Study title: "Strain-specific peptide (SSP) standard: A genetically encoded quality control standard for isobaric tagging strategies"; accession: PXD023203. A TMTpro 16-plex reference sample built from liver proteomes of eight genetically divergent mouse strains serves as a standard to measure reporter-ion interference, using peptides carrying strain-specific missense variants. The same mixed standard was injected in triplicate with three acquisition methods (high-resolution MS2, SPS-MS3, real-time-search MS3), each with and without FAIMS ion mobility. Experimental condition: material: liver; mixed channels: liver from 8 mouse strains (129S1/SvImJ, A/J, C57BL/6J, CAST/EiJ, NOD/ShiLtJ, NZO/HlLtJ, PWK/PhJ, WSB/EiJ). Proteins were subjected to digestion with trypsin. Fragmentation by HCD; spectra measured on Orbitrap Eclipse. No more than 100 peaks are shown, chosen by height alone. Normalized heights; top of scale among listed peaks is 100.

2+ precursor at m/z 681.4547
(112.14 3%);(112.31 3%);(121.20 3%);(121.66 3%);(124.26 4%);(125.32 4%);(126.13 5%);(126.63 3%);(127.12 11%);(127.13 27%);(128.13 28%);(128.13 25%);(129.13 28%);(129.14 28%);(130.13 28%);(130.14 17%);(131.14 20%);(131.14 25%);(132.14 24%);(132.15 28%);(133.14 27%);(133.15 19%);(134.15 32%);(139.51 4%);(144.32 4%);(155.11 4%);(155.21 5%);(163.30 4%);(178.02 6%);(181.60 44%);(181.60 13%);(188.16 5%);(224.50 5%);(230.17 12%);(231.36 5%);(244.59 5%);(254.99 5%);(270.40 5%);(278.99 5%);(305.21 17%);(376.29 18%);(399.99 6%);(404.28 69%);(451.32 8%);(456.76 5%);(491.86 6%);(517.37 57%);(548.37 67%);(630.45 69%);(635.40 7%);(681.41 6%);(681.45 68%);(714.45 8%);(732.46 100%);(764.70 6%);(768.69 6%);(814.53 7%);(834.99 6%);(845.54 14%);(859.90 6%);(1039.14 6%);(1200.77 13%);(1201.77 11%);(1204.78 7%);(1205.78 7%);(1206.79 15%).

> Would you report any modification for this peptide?
Yes, it carries a TMTpro tag on the N-terminus and a TMTpro tag on K7.

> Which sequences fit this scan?
[TMTpro]-VIIPSPK[TMTpro] 0.99

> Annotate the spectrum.
tag reporter 126.13, tag reporter 127.12, tag reporter 127.13, tag reporter 128.13, tag reporter 128.13, tag reporter 129.13, tag reporter 129.14, tag reporter 130.13, tag reporter 130.14, tag reporter 131.14, tag reporter 131.14, tag reporter 132.14, tag reporter 132.15, tag reporter 133.14, tag reporter 133.15, tag reporter 134.15, whole tag 305.21, a1 376.29, b1 404.28, y1 451.32, b2 517.37, y2 548.37, b3 630.45, y3 635.40, parent^2 681.45, y4-H2O 714.45, y4 732.46, b5 814.53, y5 845.54

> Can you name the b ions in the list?
b1, b2, b3 and b5.

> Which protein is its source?
Apolipoprotein B-100 (Apob, E9Q414), residues 924 to 930.

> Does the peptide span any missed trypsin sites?
It has none.

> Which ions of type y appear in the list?
y1, y2, y3, y4 and y5.